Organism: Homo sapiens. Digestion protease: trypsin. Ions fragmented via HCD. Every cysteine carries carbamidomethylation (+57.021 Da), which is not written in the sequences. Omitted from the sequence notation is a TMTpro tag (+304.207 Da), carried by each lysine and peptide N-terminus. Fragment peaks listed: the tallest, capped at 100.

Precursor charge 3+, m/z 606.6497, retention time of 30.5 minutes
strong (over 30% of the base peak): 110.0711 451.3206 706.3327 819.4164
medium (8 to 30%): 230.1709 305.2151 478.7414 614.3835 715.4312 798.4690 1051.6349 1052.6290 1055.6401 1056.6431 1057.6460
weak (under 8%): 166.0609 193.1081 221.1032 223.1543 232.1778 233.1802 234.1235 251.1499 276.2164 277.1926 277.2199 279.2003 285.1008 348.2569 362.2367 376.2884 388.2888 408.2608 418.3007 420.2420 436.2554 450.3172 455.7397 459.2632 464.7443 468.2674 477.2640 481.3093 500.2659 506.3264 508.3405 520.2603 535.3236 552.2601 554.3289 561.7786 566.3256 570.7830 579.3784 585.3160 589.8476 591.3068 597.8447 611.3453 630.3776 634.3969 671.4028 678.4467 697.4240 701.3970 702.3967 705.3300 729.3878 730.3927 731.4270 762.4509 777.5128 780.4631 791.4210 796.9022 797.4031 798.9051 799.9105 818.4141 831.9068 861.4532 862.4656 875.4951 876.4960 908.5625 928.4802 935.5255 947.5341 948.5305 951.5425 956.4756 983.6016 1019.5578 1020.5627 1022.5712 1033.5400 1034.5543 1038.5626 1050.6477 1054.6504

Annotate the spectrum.
451.3206 [y1] | 614.3835 [y2] | 715.4312 [y3] | 862.4656 [y4] | 500.2659 [y5^2] | 420.2420 [b1] | 477.2640 [b2] | 591.3068 [b3] | 706.3327 [b4] | 819.4164 [b5] | 956.4756 [b6] | 478.7414 [b6^2] | 552.2601 [b7^2] | 697.4240 [y3-18] | 798.4690 [y4-64] | 935.5255 [y5-64] | 468.2674 [y5-64^2] | 791.4210 [a5] | 928.4802 [a6] | 585.3160 [parent-64^3] | 223.1543 [internal-LH-28] | 251.1499 [internal-LH] | 285.1008 [internal-HM(ox)] | 110.0711 [H immonium] | 305.2151 [tag ion]

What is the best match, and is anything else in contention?
DGNDLHM(ox)TYK
Certainty: 99%

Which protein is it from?
DnaJ homolog subfamily A member 2 (DNAJA2, O60884), residues 263 to 272.

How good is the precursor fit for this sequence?
A theoretical m/z of 606.6498 puts the error at -0.1 ppm.

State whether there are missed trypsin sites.
No, none.

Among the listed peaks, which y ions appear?
y1, y2, y3, y4 and y5.